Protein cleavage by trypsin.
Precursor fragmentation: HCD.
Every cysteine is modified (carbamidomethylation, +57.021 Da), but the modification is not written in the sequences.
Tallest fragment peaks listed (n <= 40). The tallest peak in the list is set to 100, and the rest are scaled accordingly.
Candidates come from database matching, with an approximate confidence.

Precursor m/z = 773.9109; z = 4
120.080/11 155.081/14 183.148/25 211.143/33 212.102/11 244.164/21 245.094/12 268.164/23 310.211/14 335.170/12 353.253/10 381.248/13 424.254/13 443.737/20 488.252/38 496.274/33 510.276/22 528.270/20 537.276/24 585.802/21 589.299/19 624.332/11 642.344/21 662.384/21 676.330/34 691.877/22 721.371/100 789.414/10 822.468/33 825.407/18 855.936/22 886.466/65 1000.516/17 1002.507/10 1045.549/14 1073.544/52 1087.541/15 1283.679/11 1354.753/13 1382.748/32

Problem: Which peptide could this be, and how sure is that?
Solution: RPQQPNPPSAPLVPGLLDQSNPLSTPM[+15.9949]PK, probability 99%

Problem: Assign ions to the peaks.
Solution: 155.08: int PG, 183.15: int PL-28, 211.14: int PL, 212.10: int PN, 244.16: y2, 245.09: int PM[+15.9949], 268.16: int PGL, 310.21: int PLV, 381.25: int APLV, 424.25: y4-64, 443.74: y8^2, 488.25: y4, 496.27: int PGLLD, 510.28: b4, 528.27: b10-18^2, 537.28: b10^2, 585.80: b11^2, 589.30: y5, 624.33: int PGLLDQ, 642.34: b12^2, 676.33: y6, 691.88: b13^2, 721.37: b6, 789.41: y7, 822.47: y8-64, 855.94: y16^2, 886.47: y8, 1000.52: y9, 1002.51: b9, 1045.55: a10, 1073.54: b10, 1087.54: y10, 1283.68: b12, 1354.75: a13, 1382.75: b13

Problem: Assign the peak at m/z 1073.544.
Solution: The ion b10 gives the peak at m/z 1073.544; it corresponds to the first 10 residues (RPQQPNPPSA), charge 1+.

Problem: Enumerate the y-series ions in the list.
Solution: y2, y4, y5, y6, y7, y8, y9, y10 and y16.

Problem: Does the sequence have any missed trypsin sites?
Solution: No missed sites.